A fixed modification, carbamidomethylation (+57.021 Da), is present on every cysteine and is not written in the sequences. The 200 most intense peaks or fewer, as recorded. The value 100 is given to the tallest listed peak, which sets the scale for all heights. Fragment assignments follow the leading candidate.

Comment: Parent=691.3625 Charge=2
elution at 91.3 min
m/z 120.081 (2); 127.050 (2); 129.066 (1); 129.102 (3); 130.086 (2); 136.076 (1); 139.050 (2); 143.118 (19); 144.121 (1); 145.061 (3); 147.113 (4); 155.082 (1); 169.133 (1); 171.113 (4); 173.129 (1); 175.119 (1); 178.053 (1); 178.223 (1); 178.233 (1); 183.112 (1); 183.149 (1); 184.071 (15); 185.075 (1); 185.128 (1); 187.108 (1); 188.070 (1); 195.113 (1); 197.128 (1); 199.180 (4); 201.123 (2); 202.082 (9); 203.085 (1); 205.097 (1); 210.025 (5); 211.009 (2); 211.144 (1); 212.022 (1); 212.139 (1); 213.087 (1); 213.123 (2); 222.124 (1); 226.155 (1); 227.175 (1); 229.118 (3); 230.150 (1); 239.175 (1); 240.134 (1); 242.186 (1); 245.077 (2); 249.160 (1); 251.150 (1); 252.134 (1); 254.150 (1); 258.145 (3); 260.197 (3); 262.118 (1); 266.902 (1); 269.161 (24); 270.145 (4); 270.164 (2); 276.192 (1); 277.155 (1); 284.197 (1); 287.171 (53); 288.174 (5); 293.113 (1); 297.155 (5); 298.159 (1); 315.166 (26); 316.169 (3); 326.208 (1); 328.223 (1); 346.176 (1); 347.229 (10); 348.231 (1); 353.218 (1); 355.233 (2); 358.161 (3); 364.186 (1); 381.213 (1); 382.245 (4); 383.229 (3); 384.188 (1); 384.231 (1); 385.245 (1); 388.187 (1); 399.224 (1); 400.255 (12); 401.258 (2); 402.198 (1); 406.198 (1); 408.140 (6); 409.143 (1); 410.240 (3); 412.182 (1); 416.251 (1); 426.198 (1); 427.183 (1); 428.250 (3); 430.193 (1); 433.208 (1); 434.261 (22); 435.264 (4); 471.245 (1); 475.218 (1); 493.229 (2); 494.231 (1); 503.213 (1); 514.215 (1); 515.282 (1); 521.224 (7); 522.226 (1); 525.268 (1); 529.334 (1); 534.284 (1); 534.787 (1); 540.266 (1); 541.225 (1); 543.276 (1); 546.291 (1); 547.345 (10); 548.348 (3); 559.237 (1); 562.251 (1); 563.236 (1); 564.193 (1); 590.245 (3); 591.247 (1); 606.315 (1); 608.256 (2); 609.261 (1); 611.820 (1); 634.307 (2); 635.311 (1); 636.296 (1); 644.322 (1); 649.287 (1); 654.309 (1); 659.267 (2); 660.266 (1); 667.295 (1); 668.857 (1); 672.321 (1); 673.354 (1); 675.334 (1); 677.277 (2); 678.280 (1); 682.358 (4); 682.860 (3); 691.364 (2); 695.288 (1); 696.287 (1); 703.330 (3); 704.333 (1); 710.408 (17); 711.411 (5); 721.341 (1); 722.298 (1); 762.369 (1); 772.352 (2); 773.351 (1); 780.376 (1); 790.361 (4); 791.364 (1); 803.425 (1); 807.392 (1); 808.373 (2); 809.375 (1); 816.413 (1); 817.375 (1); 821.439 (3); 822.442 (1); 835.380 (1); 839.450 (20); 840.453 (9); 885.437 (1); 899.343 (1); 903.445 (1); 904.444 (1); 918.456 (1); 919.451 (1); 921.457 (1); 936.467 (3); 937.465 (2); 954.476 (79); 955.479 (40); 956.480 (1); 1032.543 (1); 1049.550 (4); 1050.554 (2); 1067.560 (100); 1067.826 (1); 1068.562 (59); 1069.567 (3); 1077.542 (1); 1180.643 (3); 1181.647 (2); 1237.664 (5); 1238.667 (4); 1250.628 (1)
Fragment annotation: 127.050 -> b(2)-H2O, 129.102 -> y(1)-H2O, 130.086 -> y(1)-NH3, 136.076 -> imm(Y), 143.118 -> GI-CO internal, 144.121 -> GI-CO internal 13C, 145.061 -> b(2), 147.113 -> y(1), 171.113 -> GI internal, 173.129 -> LS-CO internal, 183.112 -> LS-H2O internal, 184.071 -> b(3)-H2O, 185.075 -> b(3)-H2O 13C, 199.180 -> II-CO internal, 201.123 -> LS internal, 202.082 -> b(3), 203.085 -> b(3) 13C, 227.175 -> II internal, 229.118 -> ID internal, 240.134 -> SGI-H2O internal, 242.186 -> y(2)-H2O, 245.077 -> DE internal, 249.160 -> YL-CO internal, 258.145 -> SGI internal, 260.197 -> y(2), 277.155 -> YL internal, 284.197 -> GII internal, 287.171 -> a(4), 288.174 -> a(4) 13C, 293.113 -> EY internal, 297.155 -> b(4)-H2O, 298.159 -> b(4)-H2O 13C, 315.166 -> b(4), 316.169 -> b(4) 13C, 346.176 -> YLS-H2O internal, 347.229 -> y(3), 348.231 -> y(3) 13C, 358.161 -> IDE internal, 364.186 -> YLS internal, 388.187 -> EYL-H2O internal, 399.224 -> GIID internal, 400.255 -> a(5), 401.258 -> a(5) 13C, 406.198 -> EYL internal, 408.140 -> DEY internal, 409.143 -> DEY internal 13C, 410.240 -> b(5)-H2O, 416.251 -> y(4)-H2O, 428.250 -> b(5), 434.261 -> y(4), 435.264 -> y(4) 13C, 471.245 -> IIDE internal, 493.229 -> EYLS internal, 494.231 -> EYLS internal 13C, 515.282 -> a(6), 521.224 -> IDEY internal, 522.226 -> IDEY internal 13C, 525.268 -> b(6)-H2O, 529.334 -> y(5)-H2O, 534.284 -> y(9)++, 534.787 -> y(9)++ 13C, 543.276 -> b(6), 547.345 -> y(5), 548.348 -> y(5) 13C, 644.322 -> a(7), 654.309 -> b(7)-H2O, 672.321 -> b(7), 682.358 -> prec-H2O++, 682.860 -> prec-H2O++ 13C, 691.364 -> prec++, 710.408 -> y(6), 711.411 -> y(6) 13C, 807.392 -> a(8), 817.375 -> b(8)-H2O, 821.439 -> y(7)-H2O, 822.442 -> y(7)-H2O 13C, 835.380 -> b(8), 839.450 -> y(7), 840.453 -> y(7) 13C, 936.467 -> y(8)-H2O, 937.465 -> y(8)-H2O 13C, 954.476 -> y(8), 955.479 -> y(8) 13C, 956.480 -> y(8) 13C2, 1049.550 -> y(9)-H2O, 1050.554 -> y(9)-H2O 13C, 1067.560 -> y(9), 1068.562 -> y(9) 13C, 1069.567 -> y(9) 13C2, 1180.643 -> y(10), 1181.647 -> y(10) 13C, 1237.664 -> y(11), 1238.667 -> y(11) 13C
Putative IDs:
1. GSGIIDEYLSSLK (99%)
Mods: none; Matched intensity: 83%; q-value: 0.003; Observed mass: 1380.710 Da; Cleavage: one end was not made by the enzyme

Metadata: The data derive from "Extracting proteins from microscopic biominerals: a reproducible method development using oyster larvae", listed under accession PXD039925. organism=Magallana hongkongensis. Recorded for this sample: material: larval shell; time: larva. enzyme=trypsin. Which instrument and fragmentation? Orbitrap Fusion Lumos and HCD.